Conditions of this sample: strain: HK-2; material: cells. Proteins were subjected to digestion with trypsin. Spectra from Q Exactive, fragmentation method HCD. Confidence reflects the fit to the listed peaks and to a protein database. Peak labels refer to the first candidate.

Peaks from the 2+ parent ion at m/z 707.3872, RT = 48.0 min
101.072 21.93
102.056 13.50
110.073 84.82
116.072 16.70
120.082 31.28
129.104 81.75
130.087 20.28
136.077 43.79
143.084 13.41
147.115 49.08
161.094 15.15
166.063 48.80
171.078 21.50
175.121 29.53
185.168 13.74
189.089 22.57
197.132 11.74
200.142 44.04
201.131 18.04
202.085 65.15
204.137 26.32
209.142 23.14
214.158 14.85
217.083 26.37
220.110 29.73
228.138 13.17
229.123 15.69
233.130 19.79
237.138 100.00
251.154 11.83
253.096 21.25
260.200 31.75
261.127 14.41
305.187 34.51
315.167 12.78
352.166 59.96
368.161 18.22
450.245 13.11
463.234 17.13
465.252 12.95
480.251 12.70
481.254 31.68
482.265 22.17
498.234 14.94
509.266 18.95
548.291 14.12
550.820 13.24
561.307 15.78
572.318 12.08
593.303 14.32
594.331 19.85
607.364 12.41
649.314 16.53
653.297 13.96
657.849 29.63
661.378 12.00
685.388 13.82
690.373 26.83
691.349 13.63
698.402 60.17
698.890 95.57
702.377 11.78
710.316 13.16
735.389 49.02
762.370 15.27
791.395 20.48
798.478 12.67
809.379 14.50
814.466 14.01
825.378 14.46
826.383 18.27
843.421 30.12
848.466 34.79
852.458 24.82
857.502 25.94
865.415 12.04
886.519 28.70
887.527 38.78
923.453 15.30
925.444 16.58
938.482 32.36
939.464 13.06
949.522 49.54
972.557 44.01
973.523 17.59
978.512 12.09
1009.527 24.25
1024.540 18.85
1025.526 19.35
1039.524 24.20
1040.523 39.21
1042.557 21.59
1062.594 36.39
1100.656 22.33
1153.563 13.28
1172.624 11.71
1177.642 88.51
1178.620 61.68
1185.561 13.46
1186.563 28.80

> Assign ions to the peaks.
175.121 y1, 450.245 y4, 735.389 y7, 848.466 y8, 949.522 y9, 1062.594 y10, 1177.642 y11, 657.849 y12++, 237.138 b2, 352.166 b3, 465.252 b4, 548.291 b5-H2O, 661.378 b6-H2O, 209.142 a2, 102.056 imm(E), 110.073 imm(H), 120.082 imm(F)

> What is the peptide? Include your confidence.
VHDLTIGVEFGAR - 0.99

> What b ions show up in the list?
b2, b3 and b4.